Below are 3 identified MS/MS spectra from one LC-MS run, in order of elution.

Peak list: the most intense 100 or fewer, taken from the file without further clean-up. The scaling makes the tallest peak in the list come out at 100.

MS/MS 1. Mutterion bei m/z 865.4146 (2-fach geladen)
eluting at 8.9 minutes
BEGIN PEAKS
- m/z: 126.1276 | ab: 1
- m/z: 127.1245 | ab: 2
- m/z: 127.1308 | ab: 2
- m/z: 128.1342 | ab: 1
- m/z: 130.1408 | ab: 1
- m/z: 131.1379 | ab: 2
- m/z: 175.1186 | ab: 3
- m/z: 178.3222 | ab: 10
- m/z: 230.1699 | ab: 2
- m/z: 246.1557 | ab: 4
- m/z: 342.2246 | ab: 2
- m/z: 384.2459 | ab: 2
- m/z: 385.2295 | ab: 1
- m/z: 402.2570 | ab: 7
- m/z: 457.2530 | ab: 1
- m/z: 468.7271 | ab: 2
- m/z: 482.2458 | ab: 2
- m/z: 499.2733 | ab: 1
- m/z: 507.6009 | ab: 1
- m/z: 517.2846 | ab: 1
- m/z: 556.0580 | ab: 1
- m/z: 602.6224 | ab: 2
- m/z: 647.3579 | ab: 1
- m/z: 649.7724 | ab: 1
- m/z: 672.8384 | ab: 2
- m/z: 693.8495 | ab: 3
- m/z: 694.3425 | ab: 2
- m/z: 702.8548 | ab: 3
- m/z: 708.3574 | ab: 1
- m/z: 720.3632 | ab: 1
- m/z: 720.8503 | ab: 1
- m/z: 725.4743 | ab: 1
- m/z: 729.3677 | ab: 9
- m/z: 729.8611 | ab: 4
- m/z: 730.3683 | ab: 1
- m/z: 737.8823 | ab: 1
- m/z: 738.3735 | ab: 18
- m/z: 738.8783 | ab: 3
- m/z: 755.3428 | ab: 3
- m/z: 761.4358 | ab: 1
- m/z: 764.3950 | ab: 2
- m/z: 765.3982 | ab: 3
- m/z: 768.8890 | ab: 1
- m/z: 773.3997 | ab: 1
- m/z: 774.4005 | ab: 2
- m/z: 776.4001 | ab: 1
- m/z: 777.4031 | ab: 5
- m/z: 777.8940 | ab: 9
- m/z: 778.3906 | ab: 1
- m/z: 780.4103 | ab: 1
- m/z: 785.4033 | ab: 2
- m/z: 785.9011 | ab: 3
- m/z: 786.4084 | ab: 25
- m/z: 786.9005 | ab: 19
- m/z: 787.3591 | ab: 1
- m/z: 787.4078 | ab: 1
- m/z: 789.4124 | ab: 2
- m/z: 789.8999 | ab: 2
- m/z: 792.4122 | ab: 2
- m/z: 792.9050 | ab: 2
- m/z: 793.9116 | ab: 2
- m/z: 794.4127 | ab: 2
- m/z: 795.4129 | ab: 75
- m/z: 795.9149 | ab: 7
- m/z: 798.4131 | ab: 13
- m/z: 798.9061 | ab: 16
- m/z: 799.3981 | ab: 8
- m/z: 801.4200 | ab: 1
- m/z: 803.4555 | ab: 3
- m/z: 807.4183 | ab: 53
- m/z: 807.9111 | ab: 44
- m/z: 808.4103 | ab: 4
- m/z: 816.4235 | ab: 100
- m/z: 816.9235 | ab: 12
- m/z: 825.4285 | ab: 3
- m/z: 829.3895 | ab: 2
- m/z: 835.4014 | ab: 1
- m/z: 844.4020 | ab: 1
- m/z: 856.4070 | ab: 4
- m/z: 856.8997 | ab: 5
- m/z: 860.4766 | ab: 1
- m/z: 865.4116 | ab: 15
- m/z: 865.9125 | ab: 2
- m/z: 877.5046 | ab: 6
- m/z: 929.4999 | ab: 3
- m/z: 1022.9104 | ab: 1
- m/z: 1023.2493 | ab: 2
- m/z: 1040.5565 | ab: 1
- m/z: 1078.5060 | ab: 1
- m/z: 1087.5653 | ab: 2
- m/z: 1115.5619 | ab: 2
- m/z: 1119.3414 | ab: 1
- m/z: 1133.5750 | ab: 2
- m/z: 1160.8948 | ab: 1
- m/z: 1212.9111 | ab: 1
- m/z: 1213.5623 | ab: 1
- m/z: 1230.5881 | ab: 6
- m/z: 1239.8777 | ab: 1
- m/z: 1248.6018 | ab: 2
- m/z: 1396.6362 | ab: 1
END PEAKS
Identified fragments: y_1 at 175.1186 | y_2 at 246.1557 | y_3 at 402.2570 | y_4 at 517.2846 | b_5 at 647.3579 | b_6 at 803.4555 | b_7 at 860.4766 | y_3-H2O at 384.2459 | y_3-NH3 at 385.2295 | y_4-H2O at 499.2733 | y_8-H3PO4 at 829.3895 | b_8-H3PO4 at 929.4999 | b_10-H3PO4 at 1115.5619 | b_11-H3PO4 at 1230.5881 | b_12-H3PO4²⁺ at 693.8495 | b_13-H3PO4²⁺ at 729.3677 | prec-H3PO4²⁺ at 816.4235 | prec-H2O²⁺ at 856.4070 | prec²⁺ at 865.4116 | tag ion at 230.1699 | reporter at 126.1276 | reporter at 127.1245 | reporter at 127.1308 | reporter at 128.1342 | reporter at 130.1408 | reporter at 131.1379 | prec-H3PO4²⁺ iso1 at 816.9235 | prec²⁺ iso1 at 865.9125
Peptide call: [+229.1629]-ASSATRGS[+79.9663]GEDRAR (confidence 99%)
Molecular formula: C61[13C]4H114N24[15N]O28P
Precursor error: +2.3 ppm
Backbone bonds with an ion: 7 of 13
Source protein: Unconventional myosin-XVIIIa (Myo18a, A0A4Y5WWJ7)
Stretches of unproven order: A1-T5, S8-E10

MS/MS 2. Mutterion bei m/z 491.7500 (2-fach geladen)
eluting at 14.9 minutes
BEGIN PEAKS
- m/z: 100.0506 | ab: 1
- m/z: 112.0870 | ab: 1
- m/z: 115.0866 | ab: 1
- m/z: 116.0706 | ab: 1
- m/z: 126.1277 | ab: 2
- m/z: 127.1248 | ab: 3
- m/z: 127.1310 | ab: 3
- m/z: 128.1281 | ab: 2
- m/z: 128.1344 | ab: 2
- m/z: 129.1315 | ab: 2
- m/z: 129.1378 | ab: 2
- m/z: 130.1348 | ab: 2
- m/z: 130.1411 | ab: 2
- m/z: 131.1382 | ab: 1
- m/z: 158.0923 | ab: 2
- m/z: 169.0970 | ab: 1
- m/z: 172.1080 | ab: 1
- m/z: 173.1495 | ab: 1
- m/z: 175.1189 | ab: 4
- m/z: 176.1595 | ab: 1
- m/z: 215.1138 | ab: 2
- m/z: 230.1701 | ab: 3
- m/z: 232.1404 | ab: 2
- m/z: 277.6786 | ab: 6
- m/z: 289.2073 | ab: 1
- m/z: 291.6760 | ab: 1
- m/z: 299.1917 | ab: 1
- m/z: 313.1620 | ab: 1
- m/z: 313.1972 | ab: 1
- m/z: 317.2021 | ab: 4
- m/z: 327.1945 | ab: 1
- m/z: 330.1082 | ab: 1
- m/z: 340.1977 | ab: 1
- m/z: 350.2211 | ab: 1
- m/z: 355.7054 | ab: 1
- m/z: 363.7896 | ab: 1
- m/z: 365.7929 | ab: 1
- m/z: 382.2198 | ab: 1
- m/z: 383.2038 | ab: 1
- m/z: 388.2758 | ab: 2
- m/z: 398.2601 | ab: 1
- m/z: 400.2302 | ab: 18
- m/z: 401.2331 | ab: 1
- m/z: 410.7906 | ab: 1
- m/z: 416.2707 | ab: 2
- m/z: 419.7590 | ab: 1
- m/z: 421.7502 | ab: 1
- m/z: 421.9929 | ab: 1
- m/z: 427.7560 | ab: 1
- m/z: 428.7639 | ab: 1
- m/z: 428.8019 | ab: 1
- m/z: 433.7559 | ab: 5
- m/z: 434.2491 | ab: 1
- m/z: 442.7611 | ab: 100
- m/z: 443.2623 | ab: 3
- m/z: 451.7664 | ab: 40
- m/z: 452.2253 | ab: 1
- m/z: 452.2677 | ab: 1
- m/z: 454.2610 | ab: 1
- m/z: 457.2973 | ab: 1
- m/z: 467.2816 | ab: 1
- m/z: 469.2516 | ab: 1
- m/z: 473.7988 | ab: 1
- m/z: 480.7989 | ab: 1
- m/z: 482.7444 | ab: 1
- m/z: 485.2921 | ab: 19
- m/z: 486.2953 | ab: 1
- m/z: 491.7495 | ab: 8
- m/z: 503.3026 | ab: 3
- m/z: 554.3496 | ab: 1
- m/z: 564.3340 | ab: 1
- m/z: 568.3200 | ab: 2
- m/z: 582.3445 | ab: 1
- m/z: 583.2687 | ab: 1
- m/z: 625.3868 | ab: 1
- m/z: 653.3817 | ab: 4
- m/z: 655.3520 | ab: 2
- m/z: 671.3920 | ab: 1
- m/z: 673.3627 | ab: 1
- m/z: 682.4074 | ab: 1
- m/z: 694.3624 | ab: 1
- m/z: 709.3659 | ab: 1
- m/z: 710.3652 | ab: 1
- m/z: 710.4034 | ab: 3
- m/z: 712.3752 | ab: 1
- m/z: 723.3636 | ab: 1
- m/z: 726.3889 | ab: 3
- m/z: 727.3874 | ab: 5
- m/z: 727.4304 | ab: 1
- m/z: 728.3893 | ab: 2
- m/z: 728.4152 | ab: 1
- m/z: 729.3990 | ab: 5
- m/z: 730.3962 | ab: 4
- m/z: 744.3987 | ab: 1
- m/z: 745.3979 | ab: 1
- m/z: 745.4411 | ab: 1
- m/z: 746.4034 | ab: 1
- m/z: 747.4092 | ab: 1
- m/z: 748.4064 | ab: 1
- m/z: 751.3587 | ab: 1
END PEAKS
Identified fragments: y_1 at 175.1189 | y_2 at 232.1404 | y_4 at 400.2302 | b_1 at 317.2021 | b_2 at 416.2707 | b_3 at 583.2687 | b_5 at 751.3587 | y_1-NH3 at 158.0923 | y_2-NH3 at 215.1138 | y_4-H2O at 382.2198 | y_4-NH3 at 383.2038 | y_5-H3PO4 at 469.2516 | y_6-H3PO4 at 568.3200 | b_2-H2O at 398.2601 | b_3-H3PO4 at 485.2921 | b_4-H3PO4 at 582.3445 | b_5-H3PO4 at 653.3817 | b_6-H3PO4 at 710.4034 | a_1 at 289.2073 | a_2 at 388.2758 | a_5 at 723.3636 | prec-H3PO4²⁺ at 442.7611 | prec-H2O²⁺ at 482.7444 | prec²⁺ at 491.7495 | int. PA at 169.0970 | immonium R-NH3 at 112.0870 | tag ion at 230.1701 | reporter at 126.1277 | reporter at 127.1248 | reporter at 127.1310 | reporter at 128.1281 | reporter at 128.1344 | reporter at 129.1315 | reporter at 129.1378 | reporter at 130.1348 | reporter at 130.1411 | reporter at 131.1382 | y_4 iso1 at 401.2331 | prec-H3PO4²⁺ iso1 at 443.2623 | b_3-H3PO4 iso1 at 486.2953
Peptide call: [+229.1629]-SVS[+79.9663]PAGR (confidence 99%)
Molecular formula: C35[13C]4H69N11[15N]O15P
Precursor error: +0.7 ppm
Backbone bonds with an ion: 5 of 6
Source protein: Titin (Ttn, A2ASS6)
Stretches of unproven order: P4-A5

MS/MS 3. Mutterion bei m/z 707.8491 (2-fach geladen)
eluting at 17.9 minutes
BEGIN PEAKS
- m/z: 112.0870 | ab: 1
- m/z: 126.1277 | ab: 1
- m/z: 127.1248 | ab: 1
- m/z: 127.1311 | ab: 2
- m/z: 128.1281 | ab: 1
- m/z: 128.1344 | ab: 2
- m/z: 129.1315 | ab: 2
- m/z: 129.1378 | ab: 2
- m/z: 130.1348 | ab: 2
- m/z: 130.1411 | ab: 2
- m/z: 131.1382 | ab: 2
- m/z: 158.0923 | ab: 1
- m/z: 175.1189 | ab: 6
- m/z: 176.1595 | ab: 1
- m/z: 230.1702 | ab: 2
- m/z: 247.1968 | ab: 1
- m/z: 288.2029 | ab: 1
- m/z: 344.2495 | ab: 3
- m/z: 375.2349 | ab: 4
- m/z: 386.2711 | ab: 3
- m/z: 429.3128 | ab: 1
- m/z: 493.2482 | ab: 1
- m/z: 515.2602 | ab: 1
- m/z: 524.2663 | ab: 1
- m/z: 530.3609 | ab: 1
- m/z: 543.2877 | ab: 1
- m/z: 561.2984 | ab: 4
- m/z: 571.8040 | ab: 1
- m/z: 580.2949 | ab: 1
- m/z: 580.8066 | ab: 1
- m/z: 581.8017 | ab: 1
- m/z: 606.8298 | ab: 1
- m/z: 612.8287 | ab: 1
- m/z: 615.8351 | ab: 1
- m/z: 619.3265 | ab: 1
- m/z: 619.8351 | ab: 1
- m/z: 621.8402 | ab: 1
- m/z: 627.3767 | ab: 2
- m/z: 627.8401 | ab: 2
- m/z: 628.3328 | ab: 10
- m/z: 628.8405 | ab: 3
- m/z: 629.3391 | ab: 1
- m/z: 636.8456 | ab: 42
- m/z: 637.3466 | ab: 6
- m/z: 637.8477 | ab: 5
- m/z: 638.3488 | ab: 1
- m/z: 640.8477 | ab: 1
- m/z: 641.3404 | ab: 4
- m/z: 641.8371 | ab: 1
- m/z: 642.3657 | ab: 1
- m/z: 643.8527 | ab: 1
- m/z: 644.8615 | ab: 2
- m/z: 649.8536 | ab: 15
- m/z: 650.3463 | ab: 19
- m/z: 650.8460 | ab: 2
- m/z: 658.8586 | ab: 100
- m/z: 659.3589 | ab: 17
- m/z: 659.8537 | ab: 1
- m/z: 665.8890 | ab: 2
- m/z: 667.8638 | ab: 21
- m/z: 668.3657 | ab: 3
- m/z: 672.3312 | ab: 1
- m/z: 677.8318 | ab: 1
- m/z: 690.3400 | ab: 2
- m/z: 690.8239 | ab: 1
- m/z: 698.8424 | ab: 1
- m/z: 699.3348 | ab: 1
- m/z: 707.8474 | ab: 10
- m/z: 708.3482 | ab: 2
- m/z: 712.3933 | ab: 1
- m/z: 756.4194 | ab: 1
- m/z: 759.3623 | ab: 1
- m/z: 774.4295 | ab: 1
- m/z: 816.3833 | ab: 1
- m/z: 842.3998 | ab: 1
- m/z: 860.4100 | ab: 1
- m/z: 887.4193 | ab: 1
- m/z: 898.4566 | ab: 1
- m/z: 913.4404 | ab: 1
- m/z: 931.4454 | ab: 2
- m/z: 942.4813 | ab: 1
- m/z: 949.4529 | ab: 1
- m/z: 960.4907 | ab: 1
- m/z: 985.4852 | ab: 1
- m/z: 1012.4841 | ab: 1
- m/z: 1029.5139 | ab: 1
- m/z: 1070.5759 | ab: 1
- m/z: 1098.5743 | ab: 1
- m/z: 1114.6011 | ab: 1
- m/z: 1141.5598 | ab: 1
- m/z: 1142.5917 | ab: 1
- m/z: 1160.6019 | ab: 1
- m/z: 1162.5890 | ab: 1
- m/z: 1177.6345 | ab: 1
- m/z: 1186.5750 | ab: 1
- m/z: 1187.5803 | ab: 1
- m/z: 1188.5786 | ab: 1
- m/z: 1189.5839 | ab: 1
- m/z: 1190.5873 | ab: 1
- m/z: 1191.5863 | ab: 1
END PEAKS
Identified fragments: y_1 at 175.1189 | y_2 at 288.2029 | y_3 at 375.2349 | y_5 at 561.2984 | y_6 at 690.3400 | b_1 at 386.2711 | y_1-NH3 at 158.0923 | y_5-H2O at 543.2877 | y_6-H2O at 672.3312 | y_7-H3PO4 at 759.3623 | y_8-H3PO4 at 860.4100 | y_9-H3PO4 at 931.4454 | b_4-H3PO4 at 627.3767 | b_5-H3PO4 at 756.4194 | b_7-H3PO4 at 942.4813 | b_8-H3PO4 at 1029.5139 | b_8-H3PO4²⁺ at 515.2602 | b_9-H3PO4 at 1142.5917 | b_9-H3PO4²⁺ at 571.8040 | a_2 at 429.3128 | a_3 at 530.3609 | prec-H3PO4²⁺ at 658.8586 | prec-H2O²⁺ at 698.8424 | prec-NH3²⁺ at 699.3348 | prec²⁺ at 707.8474 | immonium R-NH3 at 112.0870 | tag ion at 230.1702 | reporter at 126.1277 | reporter at 127.1248 | reporter at 127.1311 | reporter at 128.1281 | reporter at 128.1344 | reporter at 129.1315 | reporter at 129.1378 | reporter at 130.1348 | reporter at 130.1411 | reporter at 131.1382 | prec-H3PO4²⁺ iso1 at 659.3589 | prec²⁺ iso1 at 708.3482
Peptide call: [+229.1629]-RATS[+79.9663]EGESLR (confidence 90%) or [+229.1629]-RAT[+79.9663]SEGESLR (confidence 10%)
The peaks do not settle the modification site.
Molecular formula: C51[13C]4H97N17[15N]O23P
Precursor error: +1.4 ppm
Backbone bonds with an ion: 6 of 9
Source protein: Striated muscle-specific serine/threonine-protein kinase (Speg, Q62407)
Stretches of unproven order: A2-S4, G6-E7

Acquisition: Source species: Mus musculus. Recorded for this sample: strain: C57BL/6J; material: quadriceps muscle; extract: TiO2 phosphopeptide enrichment (acetyl-lysine flow-through); sex: male; mixed groups: young, aged, aged + Corylin, pooled reference. Peptides were produced with trypsin as the protease. Which instrument? Orbitrap Fusion Lumos.